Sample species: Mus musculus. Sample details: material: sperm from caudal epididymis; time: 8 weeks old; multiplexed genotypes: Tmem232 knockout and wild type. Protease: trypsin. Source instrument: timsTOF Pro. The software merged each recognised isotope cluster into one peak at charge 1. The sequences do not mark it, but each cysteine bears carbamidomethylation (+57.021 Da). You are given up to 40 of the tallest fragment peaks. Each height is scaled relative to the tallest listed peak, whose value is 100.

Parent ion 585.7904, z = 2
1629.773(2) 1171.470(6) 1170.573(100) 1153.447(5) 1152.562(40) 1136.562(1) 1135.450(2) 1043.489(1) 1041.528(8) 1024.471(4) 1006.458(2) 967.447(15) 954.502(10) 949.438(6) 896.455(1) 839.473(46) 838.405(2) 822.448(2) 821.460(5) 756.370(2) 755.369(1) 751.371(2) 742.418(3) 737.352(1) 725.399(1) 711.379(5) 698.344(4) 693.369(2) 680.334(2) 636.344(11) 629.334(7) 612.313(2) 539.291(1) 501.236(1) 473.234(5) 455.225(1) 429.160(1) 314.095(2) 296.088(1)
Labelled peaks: 314.095 [b3-H2O], 429.160 [b4], 455.225 [y5-H2O], 473.234 [y5], 612.313 [y6-NH3], 629.334 [y6], 636.344 [int PIRGPD], 680.334 [b6-H2O], 698.344 [b6], 737.352 [b7-H2O], 742.418 [y7], 755.369 [b7], 821.460 [y8-H2O], 822.448 [y8-NH3], 839.473 [y8], 949.438 [b9-H2O], 954.502 [y9], 967.447 [b9], 1006.458 [b10-H2O], 1024.471 [b10], 1041.528 [y10], 1170.573 [precursor]
Suggested sequence: ESDPIRGPDGK [0.99]
Monoisotopic mass: 1169.5677 Da | Intensity explained: 76% | Bond coverage: 9 of 10 | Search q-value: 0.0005 | Species: Mus musculus | Observed mass: 1169.566 Da | Residues whose order the peaks leave open: P8-D9